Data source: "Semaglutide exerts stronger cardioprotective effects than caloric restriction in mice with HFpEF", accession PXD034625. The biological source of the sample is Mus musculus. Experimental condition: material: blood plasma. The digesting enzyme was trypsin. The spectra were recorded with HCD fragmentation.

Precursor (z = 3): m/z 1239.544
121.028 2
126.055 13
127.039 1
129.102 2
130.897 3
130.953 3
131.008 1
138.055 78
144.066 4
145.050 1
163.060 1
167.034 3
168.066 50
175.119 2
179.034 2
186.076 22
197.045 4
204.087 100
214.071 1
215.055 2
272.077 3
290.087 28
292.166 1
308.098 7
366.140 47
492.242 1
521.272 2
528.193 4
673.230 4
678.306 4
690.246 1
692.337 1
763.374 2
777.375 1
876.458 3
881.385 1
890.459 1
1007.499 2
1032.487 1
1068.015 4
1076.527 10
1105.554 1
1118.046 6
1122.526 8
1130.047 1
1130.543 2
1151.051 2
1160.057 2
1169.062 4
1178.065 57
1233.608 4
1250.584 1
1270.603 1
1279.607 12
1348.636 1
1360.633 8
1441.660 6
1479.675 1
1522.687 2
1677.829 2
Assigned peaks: HexNAc fragment (138.055), HexNAc fragment (144.066), HexNAc-2H2O (168.066), y1+ (175.119), HexNAc-H2O (186.076), HexNAc (204.087), NeuGc-H2O (290.087), b2+ (292.166), NeuGc (308.098), HexHexNAc (366.140), b5+ (521.272), Hex2HexNAc (528.193), b7+ (692.337), b8+ (763.374), b9+ (876.458), b10+ (1007.499), Y0++ (1076.527), b11+ (1122.526), Y1++ (1178.065), b13+ (1250.584), Y2++ (1279.607), Y3++ (1360.633), Y4++ (1441.660), Y5++ (1522.687), b17+ (1677.829)
Peptide call: YKGTAGNALMDGASQLVGENR, glycosylated (about 1565 Da of glycan, composition uncertain)
ID confidence: probable
Precursor neutral mass: 3715.610 Da